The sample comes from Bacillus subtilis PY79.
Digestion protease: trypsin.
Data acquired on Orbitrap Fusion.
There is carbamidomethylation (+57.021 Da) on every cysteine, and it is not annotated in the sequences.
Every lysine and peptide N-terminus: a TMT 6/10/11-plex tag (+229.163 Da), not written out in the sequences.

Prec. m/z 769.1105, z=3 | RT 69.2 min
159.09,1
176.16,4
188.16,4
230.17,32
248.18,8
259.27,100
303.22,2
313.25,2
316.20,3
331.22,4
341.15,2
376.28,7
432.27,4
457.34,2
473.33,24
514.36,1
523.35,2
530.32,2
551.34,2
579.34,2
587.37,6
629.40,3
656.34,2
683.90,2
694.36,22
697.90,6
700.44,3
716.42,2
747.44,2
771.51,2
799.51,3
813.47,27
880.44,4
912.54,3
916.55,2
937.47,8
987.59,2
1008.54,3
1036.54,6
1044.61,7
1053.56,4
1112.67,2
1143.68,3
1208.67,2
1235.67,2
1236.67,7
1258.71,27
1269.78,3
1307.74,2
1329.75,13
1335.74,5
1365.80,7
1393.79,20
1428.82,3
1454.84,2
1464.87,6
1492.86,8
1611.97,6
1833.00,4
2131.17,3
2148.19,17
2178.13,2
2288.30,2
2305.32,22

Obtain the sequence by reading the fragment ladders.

With a charge of 3+, the precursor at m/z 769.1105 amounts to 2304.310 Da as a neutral molecule.

y ladder from the C-terminus, baseline water + proton = 19.018:
y1 376.28: +357.26 = K(+229.16)
y2 473.33: +97.05 = P
y3 587.37: +114.04 = N
y4 716.42: +129.05 = E
y5 813.47: +97.05 = P
y6 912.54: +99.07 = V
y ion 1611.97: +699.43 = residues left unassigned
Last y ion to MH+: 693.35 = residues left unassigned

Here is the b series, read from the N-terminus and starting from a proton (1.007):
b1 331.22: +330.21 = T with the terminal +229.16
b2 432.27: +101.05 = T
b3 579.34: +147.07 = F
b4 694.36: +115.02 = D
b5 880.44: +186.08 = W
b6 937.47: +57.03 = G
b7 1036.54: +99.07 = V
b8 1393.79: +357.25 = K(+229.16)
b9 1492.86: +99.07 = V
b ion 1833.00: +340.14 = residues left unassigned
Last b ion to MH+ minus water: 454.31 = perhaps K(+229.16) + P (order unknown)

Matched peptide: TTFDWGVKVPENPK. Calculated mass: 2304.309 Da.

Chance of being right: 0.99
Labelled peaks: [(230.17, "intact tag"), (813.47, "y5+"), (473.33, "y2+"), (2305.32, "parent+"), (694.36, "b4+"), (1393.79, "b8+"), (1492.86, "b9+"), (937.47, "b6+"), (1365.80, "a8+"), (376.28, "y1+"), (1611.97, "y10+"), (1036.54, "b7+"), (1464.87, "a9+"), (587.37, "y3+"), (1833.00, "b12+"), (331.22, "b1+"), (432.27, "b2+"), (880.44, "b5+"), (912.54, "y6+"), (700.44, "int(WGVK)"), (1008.54, "a7+"), (303.22, "a1+"), (716.42, "y4+"), (579.34, "b3+"), (341.15, "int(PEN)"), (551.34, "a3+"), (514.36, "int(GVK)"), (159.09, "Imm-W")]